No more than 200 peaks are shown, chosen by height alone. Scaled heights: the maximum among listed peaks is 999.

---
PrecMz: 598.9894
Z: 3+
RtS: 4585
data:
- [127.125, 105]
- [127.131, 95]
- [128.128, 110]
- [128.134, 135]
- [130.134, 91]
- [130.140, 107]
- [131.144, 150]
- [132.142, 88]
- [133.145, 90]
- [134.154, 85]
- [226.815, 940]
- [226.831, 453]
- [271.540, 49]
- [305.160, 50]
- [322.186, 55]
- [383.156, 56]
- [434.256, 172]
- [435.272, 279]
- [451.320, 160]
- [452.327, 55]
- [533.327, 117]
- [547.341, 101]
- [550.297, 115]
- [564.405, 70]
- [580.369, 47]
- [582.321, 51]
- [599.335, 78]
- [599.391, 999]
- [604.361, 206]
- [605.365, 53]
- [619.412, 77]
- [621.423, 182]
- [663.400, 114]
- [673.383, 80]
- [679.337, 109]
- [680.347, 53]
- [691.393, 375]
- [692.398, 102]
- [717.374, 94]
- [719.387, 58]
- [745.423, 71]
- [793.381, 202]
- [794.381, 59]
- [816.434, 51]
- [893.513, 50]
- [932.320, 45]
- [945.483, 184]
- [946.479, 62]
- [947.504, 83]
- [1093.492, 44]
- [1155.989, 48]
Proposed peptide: (tmtpro)-ELGSPTLNEN(deam)LFR (confident, 99%)
PTMs: a TMTpro tag on the N-terminus and deamidation on N10; Precursor error: -1.1 ppm; Backbone bonds with an ion: 9 of 12; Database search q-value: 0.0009; Taxon: Bdellovibrio bacteriovorus; Order taken from the database: P5-L7, F12-R13
Ion assignments:
| m/z | ion |
|---|---|
| 691.393 | b4 |
| 435.272 | y3 |
| 604.361 | b3 |
| 793.381 | y6 |
| 434.256 | b1 |
| 131.144 | reporter |
| 128.134 | reporter |
| 550.297 | y4 |
| 663.400 | a4 |
| 128.128 | reporter |
| 679.337 | y5 |
| 130.140 | reporter |
| 127.125 | reporter |
| 692.398 | b4 isotope |
| 547.341 | b2 |
| 127.131 | reporter |
| 130.134 | reporter |
| 133.145 | reporter |
| 132.142 | reporter |
| 134.154 | reporter |
| 673.383 | b4-H2O |
| 794.381 | y6 isotope |
| 322.186 | y2 |
| 605.365 | b3 isotope |
| 680.347 | y5 isotope |
| 305.160 | y2-NH3 |

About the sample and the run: Peptides were generated by digestion with trypsin. Measurements were performed with Orbitrap Fusion Lumos as the instrument.